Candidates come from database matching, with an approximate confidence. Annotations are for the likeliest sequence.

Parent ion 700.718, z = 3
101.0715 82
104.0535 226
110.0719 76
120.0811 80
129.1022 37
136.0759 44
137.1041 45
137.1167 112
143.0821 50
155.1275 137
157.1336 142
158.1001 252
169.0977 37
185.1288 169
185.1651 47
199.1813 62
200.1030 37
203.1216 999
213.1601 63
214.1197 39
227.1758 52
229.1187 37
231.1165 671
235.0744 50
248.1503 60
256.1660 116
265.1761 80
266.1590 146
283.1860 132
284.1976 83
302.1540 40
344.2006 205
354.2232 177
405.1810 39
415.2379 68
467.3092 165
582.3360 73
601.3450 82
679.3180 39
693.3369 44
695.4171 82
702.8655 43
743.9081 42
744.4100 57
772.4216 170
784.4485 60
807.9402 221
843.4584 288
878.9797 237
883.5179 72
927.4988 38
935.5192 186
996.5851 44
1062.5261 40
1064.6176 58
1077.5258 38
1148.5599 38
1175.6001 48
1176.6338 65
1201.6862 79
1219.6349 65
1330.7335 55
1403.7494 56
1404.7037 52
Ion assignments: y1 155.1275, y2 283.1860, y3 354.2232, y4 467.3092, y5 582.3360, y6 695.4171, y9 1064.6176, y10 1201.6862, y10++ 601.3450, y11 1330.7335, y13++ 743.9081, y14++ 772.4216, y15++ 807.9402, y16++ 843.4584, y17++ 878.9797, y18++ 935.5192, b2 231.1165, b3 344.2006, b4 415.2379, y1-H2O 137.1167, y2-H2O 265.1761, y2-NH3 266.1590, a2 203.1216, int. AA 143.0821, int. LA-CO 157.1336, int. LA 185.1288, int. VL-CO 185.1651, int. LL-CO 199.1813, int. AQ 200.1030, int. VL 213.1601, int. AAA 214.1197, int. LL 227.1758, int. VE 229.1187, int. LAA 256.1660, int. VLA 284.1976, imm(Q) 101.0715, imm(M) 104.0535, imm(H) 110.0719, y13++ isotope 744.4100
Interpretation: MVLAAAGGVEHQQLLDLAQK(+8)
Estimated probability: 99%
Calculated mass: 2099.1289 Da; Intensity explained: 80%; Cleavages seen: 15 of 19; Observed mass: 2099.132 Da; Order taken from the database: M1-V2, G8-V9, Q12-L14

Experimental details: Sample origin: Homo sapiens. Quantitative proteomic characterization of stomach (gastric) cancer cell lines using a SILAC-labelled reference proteome as an internal standard. Several gastric cancer cell lines (SNU-1, SNU-5, SNU-16, MKN-45, MKN-74) were analysed with replicates and peptide fractionation. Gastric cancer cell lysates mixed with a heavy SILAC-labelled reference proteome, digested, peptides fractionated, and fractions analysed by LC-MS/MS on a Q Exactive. Conditions of this sample: strain: SNU-1; material: cells; health: stomach cancer; fraction: fraction 7. Proteins were cut into peptides with trypsin. The instrument was Q Exactive, and the fragmentation method was HCD.